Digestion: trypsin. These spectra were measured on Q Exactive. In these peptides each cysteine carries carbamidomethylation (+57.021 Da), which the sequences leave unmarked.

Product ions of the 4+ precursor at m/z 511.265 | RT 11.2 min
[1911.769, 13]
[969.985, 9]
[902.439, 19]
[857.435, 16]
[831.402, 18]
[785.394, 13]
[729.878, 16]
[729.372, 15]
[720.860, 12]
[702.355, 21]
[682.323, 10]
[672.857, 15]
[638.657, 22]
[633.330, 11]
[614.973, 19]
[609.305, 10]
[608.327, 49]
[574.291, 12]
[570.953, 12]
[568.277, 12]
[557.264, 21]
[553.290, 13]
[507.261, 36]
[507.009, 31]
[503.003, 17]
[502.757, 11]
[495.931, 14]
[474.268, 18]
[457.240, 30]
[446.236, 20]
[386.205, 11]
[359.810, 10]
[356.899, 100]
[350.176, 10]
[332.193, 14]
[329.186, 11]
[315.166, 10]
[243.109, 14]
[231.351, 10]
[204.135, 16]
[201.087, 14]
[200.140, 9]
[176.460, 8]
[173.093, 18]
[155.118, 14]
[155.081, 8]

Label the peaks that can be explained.
AE-CO internal 173.093 | b2 200.140 | AE internal 201.087 | y2 204.135 | QN internal 243.109 | y3-NH3 315.166 | b3 329.186 | y3 332.193 | b7 2+ 350.176 | b4 386.205 | y4 446.236 | b5 457.240 | prec-NH3 4+ 507.009 | y10-NH3 2+ 507.261 | y5-NH3 557.264 | b6-NH3 568.277 | b17 3+ 570.953 | y5 574.291 | y12 2+ 608.327 | y18 3+ 614.973 | y19 3+ 638.657 | b7-NH3 682.323 | y7 702.355 | y14-NH3 2+ 720.860 | y14 2+ 729.372 | y14 2+ isotope 729.878 | y8 831.402 | y17 2+ 857.435 | y9 902.439

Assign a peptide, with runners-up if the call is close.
{"KAEGAQNQGKKAEGAQNQGK": "almost certain"}